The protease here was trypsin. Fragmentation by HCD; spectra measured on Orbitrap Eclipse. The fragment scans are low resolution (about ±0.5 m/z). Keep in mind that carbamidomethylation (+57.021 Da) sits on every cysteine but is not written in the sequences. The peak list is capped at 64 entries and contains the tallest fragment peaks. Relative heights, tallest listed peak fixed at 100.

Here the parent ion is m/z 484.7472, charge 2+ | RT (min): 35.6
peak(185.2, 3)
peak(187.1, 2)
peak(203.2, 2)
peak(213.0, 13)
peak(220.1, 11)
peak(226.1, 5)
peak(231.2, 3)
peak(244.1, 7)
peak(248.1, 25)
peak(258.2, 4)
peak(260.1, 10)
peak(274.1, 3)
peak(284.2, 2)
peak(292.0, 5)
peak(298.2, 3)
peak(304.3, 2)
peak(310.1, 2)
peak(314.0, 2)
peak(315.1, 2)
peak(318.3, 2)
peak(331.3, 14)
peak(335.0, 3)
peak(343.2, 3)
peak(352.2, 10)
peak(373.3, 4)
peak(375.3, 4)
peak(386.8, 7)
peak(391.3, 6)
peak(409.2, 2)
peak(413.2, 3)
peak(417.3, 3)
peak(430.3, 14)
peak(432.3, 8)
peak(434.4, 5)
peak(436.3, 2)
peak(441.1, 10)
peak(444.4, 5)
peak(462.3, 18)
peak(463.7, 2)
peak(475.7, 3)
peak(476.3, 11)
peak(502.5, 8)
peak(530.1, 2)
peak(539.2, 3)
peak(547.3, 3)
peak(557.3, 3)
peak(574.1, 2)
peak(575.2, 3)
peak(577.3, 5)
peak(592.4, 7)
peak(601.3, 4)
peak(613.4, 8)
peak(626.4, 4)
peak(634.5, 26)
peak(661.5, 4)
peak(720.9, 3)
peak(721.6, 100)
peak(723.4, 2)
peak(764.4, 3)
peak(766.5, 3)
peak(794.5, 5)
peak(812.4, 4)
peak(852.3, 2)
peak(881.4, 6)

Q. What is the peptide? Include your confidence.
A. SCSGFVAIK - confident

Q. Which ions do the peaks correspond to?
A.
- a2, 220.1
- b2, 248.1
- y2, 260.1
- y3, 331.3
- b3, 335.0
- y7-H2O++, 352.2
- y4, 430.3
- y8++, 441.1
- b5, 539.2
- y5, 577.3
- y6, 634.5
- y7, 721.6
- y8, 881.4

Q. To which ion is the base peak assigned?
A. Ion y7 is the peak at m/z 721.6: the last 7 residues (SGFVAIK), charge 1+.

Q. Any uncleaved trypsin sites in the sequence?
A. Zero.